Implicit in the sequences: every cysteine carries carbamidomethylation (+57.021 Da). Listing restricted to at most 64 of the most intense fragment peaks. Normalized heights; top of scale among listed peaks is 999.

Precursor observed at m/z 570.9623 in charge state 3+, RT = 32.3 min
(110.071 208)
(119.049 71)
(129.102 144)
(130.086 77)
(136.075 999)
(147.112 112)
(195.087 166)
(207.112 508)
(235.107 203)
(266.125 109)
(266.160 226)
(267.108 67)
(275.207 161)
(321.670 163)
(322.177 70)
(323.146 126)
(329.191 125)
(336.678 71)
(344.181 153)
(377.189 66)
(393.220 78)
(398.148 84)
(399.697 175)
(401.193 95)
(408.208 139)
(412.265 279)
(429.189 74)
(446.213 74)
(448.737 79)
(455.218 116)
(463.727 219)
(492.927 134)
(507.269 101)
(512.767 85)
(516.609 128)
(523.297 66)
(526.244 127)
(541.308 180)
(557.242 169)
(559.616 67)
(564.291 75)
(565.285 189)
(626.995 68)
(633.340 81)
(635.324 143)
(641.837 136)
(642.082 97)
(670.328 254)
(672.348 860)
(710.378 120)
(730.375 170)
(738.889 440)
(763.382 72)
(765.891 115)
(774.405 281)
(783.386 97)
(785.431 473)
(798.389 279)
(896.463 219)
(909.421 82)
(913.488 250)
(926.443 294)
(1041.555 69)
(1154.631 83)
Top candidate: YAGHQLQQIMEHKK - 0.99
Formula: C75H119N23O21S | Monoisotopic mass: 1709.8672 Da | Mass error: -1.2 ppm | Backbone bonds with an ion: 13 of 13 | Protein: Snurportin-1 (SNUPN, O95149) | Measured neutral mass: 1709.865 Da | Order not shown by the fragments: none
Fragment assignments:
  136.075 imm(Y)
  672.348 y5+
  207.112 a2+
  785.431 y6+
  738.889 y12++
  926.443 b8+
  774.405 y13++
  798.389 b7+
  412.265 y3+
  670.328 b6+
  913.488 y7+
  266.160 HK internal
  896.463 y7-NH3+
  463.727 b8++
  110.071 imm(H)
  235.107 b2+
  565.285 precursor-NH3+++
  541.308 y4+
  399.697 b7++
  730.375 y12-NH3++
  557.242 b5+
  195.087 GH internal
  275.207 y2+
  129.102 y1-H2O+
  492.927 y12+++
  516.609 y13+++
  526.244 MEHK internal
  323.146 GHQ internal
  710.378 y11++
  455.218 b8-NH3++
  765.891 y13-NH3++
  147.112 y1+
  266.125 HQ internal
  507.269 HQLQ internal
  401.193 a4+
  512.767 y8-NH3++
  398.148 MEH internal
  1154.631 y9+
  909.421 b8-NH3+
  633.340 y10-NH3++
  448.737 y7-NH3++
  393.220 y6++
  130.086 y1-NH3+
  429.189 b4+
  336.678 y5++
  1041.555 y8+
  267.108 EH internal
  523.297 y4-H2O+

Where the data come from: Organism(s): Homo sapiens. Fragmentation type: HCD.